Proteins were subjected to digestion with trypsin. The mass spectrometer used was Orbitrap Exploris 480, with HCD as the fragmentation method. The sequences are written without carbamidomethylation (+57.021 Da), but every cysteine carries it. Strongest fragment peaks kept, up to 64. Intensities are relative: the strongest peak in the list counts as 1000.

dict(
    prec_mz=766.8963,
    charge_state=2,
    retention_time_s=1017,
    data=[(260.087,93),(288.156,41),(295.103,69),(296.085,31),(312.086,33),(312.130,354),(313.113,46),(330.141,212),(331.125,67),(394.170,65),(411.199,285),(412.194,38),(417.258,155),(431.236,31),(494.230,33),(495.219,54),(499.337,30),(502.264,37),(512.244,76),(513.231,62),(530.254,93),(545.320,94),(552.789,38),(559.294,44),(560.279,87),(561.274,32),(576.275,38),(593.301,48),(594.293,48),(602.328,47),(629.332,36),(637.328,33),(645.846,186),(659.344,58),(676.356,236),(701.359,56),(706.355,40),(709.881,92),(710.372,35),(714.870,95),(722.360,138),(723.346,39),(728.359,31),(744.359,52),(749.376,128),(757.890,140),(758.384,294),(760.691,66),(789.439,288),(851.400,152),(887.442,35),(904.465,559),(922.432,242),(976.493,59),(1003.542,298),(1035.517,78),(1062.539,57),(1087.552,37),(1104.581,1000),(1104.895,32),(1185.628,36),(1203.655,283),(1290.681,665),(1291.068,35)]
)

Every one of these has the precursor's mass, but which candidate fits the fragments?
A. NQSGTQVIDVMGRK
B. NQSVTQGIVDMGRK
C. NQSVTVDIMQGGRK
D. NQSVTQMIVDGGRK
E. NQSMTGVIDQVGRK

C. In terms of matched b and y ions, the counts are 6 for A, 11 for B, 18 for C, 12 for D and 6 for E.

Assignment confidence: 99%
Peak identities: y10+ 1104.581, y12+ 1290.681, y8+ 904.465, b3-H2O+ 312.130, y9+ 1003.542, prec-NH3++ 758.384, y7+ 789.439, b4-H2O+ 411.199, y11+ 1203.655, y6+ 676.356, b3+ 330.141, y12++ 645.846, y4+ 417.258, prec-H2O++ 757.890, y5+ 545.320, b5+ 530.254, y13++ 709.881, b5-H2O+ 512.244, b5-NH3+ 513.231, y13-NH3++ 701.359, b7+ 744.359, y11++ 602.328, b3-NH3+ 313.113, SVT internal 288.156, y10++ 552.789, y10-NH3+ 1087.552, y9++ 502.264, y11-H2O+ 1185.628, b6+ 629.332, y8-NH3+ 887.442, y12-NH3++ 637.328